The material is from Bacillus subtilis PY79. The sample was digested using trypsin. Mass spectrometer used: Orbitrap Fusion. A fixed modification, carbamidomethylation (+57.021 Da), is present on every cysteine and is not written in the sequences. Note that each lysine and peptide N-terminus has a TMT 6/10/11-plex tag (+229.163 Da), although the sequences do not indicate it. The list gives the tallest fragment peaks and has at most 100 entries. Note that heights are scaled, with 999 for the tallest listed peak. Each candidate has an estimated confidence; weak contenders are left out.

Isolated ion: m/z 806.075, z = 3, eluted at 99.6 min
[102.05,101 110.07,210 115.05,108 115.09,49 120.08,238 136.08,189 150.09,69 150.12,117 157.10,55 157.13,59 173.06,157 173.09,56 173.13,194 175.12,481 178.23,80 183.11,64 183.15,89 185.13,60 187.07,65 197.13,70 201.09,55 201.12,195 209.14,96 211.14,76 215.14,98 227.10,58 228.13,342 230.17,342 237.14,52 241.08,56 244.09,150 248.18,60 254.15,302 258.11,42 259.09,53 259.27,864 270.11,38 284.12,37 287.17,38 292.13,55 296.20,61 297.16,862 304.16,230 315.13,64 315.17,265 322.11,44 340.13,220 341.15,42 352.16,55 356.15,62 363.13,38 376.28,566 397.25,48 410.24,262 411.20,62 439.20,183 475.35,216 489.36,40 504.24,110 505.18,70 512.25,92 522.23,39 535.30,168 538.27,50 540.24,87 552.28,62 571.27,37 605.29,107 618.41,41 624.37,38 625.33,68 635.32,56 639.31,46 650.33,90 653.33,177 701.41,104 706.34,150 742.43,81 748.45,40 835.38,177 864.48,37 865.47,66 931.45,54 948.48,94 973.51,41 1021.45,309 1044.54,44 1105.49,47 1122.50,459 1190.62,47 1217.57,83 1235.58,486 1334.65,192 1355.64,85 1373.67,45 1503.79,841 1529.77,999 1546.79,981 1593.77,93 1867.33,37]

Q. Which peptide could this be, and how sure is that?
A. {"SILTVSDHVLTGEETTAEER": 0.90}

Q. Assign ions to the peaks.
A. 1235.58 [y11] | 175.12 [y1] | 1122.50 [y10] | 230.17 [cleaved tag] | 1021.45 [y9] | 304.16 [y2] | 110.07 [H immonium] | 1334.65 [y12] | 835.38 [y7] | 706.34 [y6] | 504.24 [y4] | 605.29 [y5] | 102.05 [E immonium] | 1217.57 [y11-H2O]

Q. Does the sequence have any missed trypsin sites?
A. No missed cleavages.

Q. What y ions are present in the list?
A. y1, y2, y4, y5, y6, y7, y9, y10, y11 and y12.

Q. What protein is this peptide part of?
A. Purine nucleoside phosphorylase DeoD-type (deoD, O34925), residues 197 to 216.